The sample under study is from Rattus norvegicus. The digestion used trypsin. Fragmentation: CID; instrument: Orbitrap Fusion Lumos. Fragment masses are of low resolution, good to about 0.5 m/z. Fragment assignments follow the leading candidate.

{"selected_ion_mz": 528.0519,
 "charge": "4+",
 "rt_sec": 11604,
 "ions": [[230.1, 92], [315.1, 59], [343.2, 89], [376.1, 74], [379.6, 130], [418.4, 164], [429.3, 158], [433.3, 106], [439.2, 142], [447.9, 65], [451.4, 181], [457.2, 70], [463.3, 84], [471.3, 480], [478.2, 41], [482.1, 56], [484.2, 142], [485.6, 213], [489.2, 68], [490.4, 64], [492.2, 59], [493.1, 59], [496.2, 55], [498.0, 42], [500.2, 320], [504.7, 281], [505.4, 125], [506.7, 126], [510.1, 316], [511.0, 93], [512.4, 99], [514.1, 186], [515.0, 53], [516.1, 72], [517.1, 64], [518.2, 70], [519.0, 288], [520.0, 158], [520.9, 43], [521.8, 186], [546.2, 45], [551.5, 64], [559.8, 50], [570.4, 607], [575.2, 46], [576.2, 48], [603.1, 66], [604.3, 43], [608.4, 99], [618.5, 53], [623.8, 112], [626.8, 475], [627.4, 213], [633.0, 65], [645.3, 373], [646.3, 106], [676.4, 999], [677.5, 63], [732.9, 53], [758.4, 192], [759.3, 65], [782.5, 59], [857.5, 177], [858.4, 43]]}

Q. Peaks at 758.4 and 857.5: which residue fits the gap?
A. Subtraction gives 99.1, which matches the residue mass of valine (V) (99.1).

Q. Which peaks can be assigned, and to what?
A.
y1+ +K(tmt)	376.1
y2+ +G	433.3
y3+ +L	546.2
y6++ +GHH	439.2
y7++ +M	504.7
y8++ +M	570.4
y9++ +I	626.8
y9+++	418.4
y10++ +V	676.4
y10+++	451.4
y11++ +I	732.9
b1+ +(tmt)-L	343.2
b3+ +GN	514.1
b5+ +MI	758.4
b6+ +V	857.5
b7++ +I	485.6
b12++	782.5
a1+	315.1
b4+ or b10++	645.3
b3+ M+1	515.0
b5+ M+1	759.3
b6+ M+1	858.4

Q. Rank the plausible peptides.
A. (tmt)-LGNMIVIMMGHHLGK(tmt)
Reliability: 99%
Alternatives: none close